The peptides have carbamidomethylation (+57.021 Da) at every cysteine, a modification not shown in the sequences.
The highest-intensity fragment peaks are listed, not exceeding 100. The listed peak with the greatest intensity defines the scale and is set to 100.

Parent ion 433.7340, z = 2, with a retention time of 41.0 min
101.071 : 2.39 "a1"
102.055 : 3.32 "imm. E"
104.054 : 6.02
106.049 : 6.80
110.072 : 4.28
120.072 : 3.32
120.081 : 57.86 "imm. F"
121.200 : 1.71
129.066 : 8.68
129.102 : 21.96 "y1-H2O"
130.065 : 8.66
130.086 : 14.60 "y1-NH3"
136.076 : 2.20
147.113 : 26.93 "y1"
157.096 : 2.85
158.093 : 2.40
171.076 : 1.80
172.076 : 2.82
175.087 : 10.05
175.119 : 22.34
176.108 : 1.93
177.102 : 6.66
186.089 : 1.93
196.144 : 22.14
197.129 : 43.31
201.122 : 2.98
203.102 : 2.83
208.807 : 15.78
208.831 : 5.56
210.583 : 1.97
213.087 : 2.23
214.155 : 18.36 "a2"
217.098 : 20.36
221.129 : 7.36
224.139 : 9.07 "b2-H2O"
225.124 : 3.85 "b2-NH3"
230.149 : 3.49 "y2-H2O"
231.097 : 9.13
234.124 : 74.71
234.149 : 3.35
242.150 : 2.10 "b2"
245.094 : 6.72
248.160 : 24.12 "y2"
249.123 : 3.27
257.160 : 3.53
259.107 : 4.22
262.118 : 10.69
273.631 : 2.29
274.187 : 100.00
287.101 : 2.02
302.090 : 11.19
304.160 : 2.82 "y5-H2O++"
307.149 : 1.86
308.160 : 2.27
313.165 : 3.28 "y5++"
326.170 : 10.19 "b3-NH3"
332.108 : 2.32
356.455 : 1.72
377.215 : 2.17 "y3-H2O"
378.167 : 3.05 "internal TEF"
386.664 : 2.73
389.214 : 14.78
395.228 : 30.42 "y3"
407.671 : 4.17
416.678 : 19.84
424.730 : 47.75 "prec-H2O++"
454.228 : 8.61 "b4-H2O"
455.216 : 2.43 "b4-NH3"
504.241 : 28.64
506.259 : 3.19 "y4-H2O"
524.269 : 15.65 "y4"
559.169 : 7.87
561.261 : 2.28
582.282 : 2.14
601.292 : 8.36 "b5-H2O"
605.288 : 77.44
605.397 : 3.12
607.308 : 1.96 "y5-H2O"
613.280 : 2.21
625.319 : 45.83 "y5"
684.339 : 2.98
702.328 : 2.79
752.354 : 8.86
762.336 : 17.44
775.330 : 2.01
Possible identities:
1. QITEFTK (0.99)
Modifications: none | Molecular formula: C39H63N9O13 | Theoretical neutral mass: 865.4545 Da | Mass error: -1.3 ppm | Share of listed intensity explained: 36% | Cleavages seen: 5 of 6 | Protein: ATP-dependent DNA helicase (BSQ49_01095, A0A3S6QM28) | Taxon: Liquorilactobacillus hordei | Order not shown by the fragments: Q1-I2
Likely co-fragmented peptide: NFTDDVR [z=2] - 175.119 [y1], 262.118 [b2], 274.187 [y2], 389.214 [y3], 504.241 [y4], 605.288 [y5], 752.354 [y6]

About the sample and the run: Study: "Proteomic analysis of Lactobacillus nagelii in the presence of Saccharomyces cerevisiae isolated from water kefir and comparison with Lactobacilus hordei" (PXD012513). Sample conditions: organism: Liquorilactobacillus hordei; strain: TMW 1.1822; material: whole culture cells; treatment: none (single culture); time: 10 hour; medium: water kefir medium. Digestion of the proteins employed trypsin. The mass spectrometer used was Q Exactive HF, with HCD as the fragmentation method.